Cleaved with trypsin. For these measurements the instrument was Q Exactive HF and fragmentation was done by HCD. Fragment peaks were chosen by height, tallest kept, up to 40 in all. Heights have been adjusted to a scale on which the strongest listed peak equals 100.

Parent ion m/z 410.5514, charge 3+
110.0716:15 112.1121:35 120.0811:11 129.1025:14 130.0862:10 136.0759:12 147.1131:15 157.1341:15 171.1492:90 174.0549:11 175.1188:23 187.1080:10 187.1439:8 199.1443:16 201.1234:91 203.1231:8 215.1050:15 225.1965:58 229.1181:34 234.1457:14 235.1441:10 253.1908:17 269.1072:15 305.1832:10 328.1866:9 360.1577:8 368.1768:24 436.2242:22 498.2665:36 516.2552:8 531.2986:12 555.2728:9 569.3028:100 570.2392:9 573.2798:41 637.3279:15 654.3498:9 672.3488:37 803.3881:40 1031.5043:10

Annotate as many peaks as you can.
147.11: y1 +K | 234.15: y2 +S | 305.18: y3 +A | 436.22: y4 +M | 573.28: y5 +H | 672.35: y6 +V | 803.39: y7 +M | 1031.50: y9 +DL | 516.26: y9^2 | 199.14: b2 +VV | 129.10: y1-H2O | 130.09: y1-NH3 | 555.27: y5-H2O | 171.15: a2 | 328.19: int(VDL) | 360.16: int(DLM) | 368.18: int(MVH) | 110.07: immonium H

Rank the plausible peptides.
VVDLMVHMASK [high, 99%]